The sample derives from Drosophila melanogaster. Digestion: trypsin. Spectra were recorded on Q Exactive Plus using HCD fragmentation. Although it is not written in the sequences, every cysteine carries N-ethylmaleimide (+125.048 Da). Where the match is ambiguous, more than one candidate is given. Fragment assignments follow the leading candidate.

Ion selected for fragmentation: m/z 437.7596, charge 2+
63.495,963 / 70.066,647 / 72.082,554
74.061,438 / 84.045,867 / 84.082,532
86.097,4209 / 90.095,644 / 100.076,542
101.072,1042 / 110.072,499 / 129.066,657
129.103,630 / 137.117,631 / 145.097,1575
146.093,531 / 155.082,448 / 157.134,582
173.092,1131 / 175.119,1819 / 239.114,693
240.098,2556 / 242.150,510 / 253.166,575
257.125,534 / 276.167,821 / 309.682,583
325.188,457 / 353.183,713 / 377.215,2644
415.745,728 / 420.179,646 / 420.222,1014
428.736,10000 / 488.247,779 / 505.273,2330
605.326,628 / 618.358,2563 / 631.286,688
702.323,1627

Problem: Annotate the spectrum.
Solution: 175.119 [y1] | 276.167 [y2] | 377.215 [y3] | 605.326 [y5] | 253.166 [b2-NH3] | 72.082 [immonium V] | 74.061 [immonium T] | 84.045 [immonium E-H2O] | 86.097 [immonium L/I]

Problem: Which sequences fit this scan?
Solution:
  LREVTTR (probable)